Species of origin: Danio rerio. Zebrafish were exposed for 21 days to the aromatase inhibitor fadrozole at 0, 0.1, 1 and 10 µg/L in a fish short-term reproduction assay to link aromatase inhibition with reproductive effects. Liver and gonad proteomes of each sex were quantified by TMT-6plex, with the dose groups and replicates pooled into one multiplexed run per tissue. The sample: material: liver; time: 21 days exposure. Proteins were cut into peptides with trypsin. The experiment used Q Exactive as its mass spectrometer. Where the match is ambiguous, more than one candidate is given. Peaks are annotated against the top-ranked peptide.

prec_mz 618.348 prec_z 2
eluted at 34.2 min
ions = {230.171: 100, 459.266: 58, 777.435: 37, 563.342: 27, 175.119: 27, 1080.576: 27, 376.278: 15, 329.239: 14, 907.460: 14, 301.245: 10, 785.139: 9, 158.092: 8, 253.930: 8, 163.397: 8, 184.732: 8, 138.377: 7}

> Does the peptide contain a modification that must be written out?
Yes, record a TMT 6/10/11-plex tag on the N-terminus.

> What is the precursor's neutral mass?
From (m/z − 1.00728) × 2 we get 1234.681 Da.

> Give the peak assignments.
  158.092 y1-NH3
  175.119 y1
  230.171 cleaved tag
  301.245 a1
  329.239 b1
  459.266 y4
  563.342 b3
  777.435 b5
  907.460 y8

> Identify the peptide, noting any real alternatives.
(+229.16)-VFSVDVQGR (prob. 99%)

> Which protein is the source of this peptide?
Mitochondrial amidoxime-reducing component 1 (mtarc1, Q58EJ9), residues 142 to 150; it is shared, with other genes numbering 1.